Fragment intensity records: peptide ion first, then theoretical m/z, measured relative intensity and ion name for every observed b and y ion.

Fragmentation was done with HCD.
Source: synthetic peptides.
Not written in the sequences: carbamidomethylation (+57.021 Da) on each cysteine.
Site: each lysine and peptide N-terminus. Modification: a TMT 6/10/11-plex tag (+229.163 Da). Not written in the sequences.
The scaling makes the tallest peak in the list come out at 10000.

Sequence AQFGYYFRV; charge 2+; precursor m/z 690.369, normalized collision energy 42
118.086 : 200 y1, 274.187 : 900 y2, 301.207 : 5601 b1, 421.256 : 600 y3, 429.266 : 6602 b2, 576.334 : 2300 b3,
584.319 : 400 y4, 631.830 : 500 b8^2+, 633.356 : 10000 b4, 747.382 : 200 y5, 796.419 : 7798 b5, 804.404 : 800 y6,
951.472 : 1000 y7, 959.482 : 2700 b6, 1079.531 : 1100 y8

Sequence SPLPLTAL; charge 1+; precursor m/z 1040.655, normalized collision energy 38
132.102 : 100 y1, 203.139 : 300 y2, 304.187 : 700 y3, 317.202 : 8198 b1, 414.255 : 1500 b2, 417.271 : 100 y4,
514.324 : 2000 y5, 527.339 : 10000 b3, 624.392 : 700 b4, 627.408 : 100 y6, 724.460 : 200 y7, 737.476 : 1600 b5,
838.524 : 900 b6, 909.561 : 300 b7

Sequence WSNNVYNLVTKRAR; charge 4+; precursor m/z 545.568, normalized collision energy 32
175.119 : 540 y1, 320.549 : 135 y6^3+, 358.243 : 135 y7^3+, 396.258 : 540 y8^3+, 416.250 : 540 b1, 430.785 : 540 y5^2+,
450.612 : 2028 y9^3+, 480.319 : 1892 y6^2+, 483.635 : 676 y10^3+, 503.282 : 540 b2, 521.649 : 405 y11^3+, 536.861 : 1892 y7^2+,
588.674 : 135 y13^3+, 593.883 : 6890 y8^2+, 617.324 : 2162 b3, 645.372 : 405 b12^3+, 669.051 : 676 b13^3+, 675.414 : 10000 y9^2+,
724.949 : 676 y10^2+, 731.367 : 4729 b4, 781.970 : 135 y11^2+, 830.436 : 1351 b5

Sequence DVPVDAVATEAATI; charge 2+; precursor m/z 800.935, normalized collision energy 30
233.150 : 2174 y2, 345.197 : 1738 b1, 444.266 : 1956 b2, 541.318 : 217 b3, 605.314 : 10000 y6, 676.351 : 869 y7,
755.414 : 3044 b5, 826.451 : 7389 b6, 925.519 : 7824 b7, 996.556 : 7171 b8, 1097.604 : 1738 b9, 1226.647 : 2609 b10,
1297.684 : 1956 b11, 1368.721 : 652 b12

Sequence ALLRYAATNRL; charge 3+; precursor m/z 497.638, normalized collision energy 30
132.102 : 800 y1, 287.669 : 100 y5^2+, 288.203 : 300 y2, 301.207 : 1100 b1, 342.242 : 10000 b4^2+, 402.246 : 800 y3,
404.719 : 300 y7^2+, 414.291 : 4199 b2, 423.774 : 900 b5^2+, 459.292 : 1801 b6^2+, 482.770 : 500 y8^2+, 494.811 : 3701 b7^2+,
503.294 : 2900 y4, 527.375 : 2300 b3, 539.312 : 600 y9^2+, 545.335 : 2500 b8^2+, 574.331 : 4600 y5, 595.854 : 900 y10^2+,
602.356 : 3401 b9^2+, 645.368 : 3201 y6, 808.431 : 3201 y7

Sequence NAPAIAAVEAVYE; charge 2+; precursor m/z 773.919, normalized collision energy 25
311.124 : 10000 y2, 410.192 : 1111 y3, 415.250 : 556 b2, 481.229 : 556 y4, 583.340 : 556 b4, 610.272 : 556 y5,
696.424 : 3332 b5, 767.461 : 3888 b6, 838.498 : 8332 b7, 937.567 : 3332 b8, 1066.609 : 2222 b9, 1137.646 : 3332 b10,
1236.715 : 3888 b11